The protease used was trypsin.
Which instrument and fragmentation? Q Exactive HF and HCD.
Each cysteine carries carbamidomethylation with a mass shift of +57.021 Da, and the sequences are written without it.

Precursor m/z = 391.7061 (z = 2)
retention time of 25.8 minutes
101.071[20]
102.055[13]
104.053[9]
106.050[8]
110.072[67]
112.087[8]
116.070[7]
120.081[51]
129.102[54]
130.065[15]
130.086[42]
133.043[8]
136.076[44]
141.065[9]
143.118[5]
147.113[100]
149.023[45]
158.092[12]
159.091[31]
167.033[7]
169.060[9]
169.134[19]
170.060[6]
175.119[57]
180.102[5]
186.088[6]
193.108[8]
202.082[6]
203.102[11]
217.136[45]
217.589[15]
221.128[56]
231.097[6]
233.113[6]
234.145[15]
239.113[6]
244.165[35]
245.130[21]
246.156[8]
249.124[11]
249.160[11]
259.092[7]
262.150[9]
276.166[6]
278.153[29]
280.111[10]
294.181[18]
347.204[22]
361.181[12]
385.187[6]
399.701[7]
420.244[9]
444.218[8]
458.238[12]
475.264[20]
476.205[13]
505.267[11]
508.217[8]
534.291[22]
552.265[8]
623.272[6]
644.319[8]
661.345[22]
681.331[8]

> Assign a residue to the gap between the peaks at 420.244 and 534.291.
Taking the difference yields 114.047, in agreement with asparagine (N), residue mass 114.043.

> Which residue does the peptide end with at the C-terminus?
Lysine [K].

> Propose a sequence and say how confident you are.
TFNSVSK 0.95

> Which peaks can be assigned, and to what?
147.113 is y1, 234.145 is y2, 420.244 is y4, 534.291 is y5, 249.124 is b2, 129.102 is y1-H2O, 130.086 is y1-NH3, 221.128 is a2, 120.081 is immonium F

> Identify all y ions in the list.
y1, y2, y4 and y5.